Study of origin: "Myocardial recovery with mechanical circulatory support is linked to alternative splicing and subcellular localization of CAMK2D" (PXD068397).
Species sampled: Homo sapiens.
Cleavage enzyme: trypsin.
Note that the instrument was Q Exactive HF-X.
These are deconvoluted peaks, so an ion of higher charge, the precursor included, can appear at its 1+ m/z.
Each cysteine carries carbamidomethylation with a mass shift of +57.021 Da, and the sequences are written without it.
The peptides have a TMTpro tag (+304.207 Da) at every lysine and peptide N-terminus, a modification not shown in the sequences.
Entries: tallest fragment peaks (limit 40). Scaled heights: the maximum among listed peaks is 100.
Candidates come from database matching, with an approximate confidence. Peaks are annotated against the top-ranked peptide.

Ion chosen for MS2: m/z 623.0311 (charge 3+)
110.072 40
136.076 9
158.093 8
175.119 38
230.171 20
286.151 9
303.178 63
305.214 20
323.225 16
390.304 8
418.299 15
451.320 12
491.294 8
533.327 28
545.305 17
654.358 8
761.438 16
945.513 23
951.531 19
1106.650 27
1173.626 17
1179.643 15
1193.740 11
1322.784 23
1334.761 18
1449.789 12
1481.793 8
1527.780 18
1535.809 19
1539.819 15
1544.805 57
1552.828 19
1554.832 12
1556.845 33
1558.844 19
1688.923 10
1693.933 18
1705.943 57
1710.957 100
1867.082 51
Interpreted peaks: y1 = 175.119, y2 = 303.178, y4 = 545.305, y6 = 1106.650, y8 = 1334.761, y9 = 1449.789, b1 = 418.299, b2 = 533.327, b4 = 761.438, b5 = 1193.740, b6 = 1322.784, y1-NH3 = 158.093, y2-NH3 = 286.151, a1 = 390.304, parent = 1867.082, intact tag = 305.214
Possible identities:
- IDIN(deam)KEIEQR, 98%
Modifications: deamidation on N4
Calculated monoisotopic mass: 1866.0708 Da
Mass error: +0.4 ppm
Bonds covered: 7 of 9
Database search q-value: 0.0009
From protein: Desmoglein-2 (DSG2, Q14126)
Location: 845-854
Organism: Homo sapiens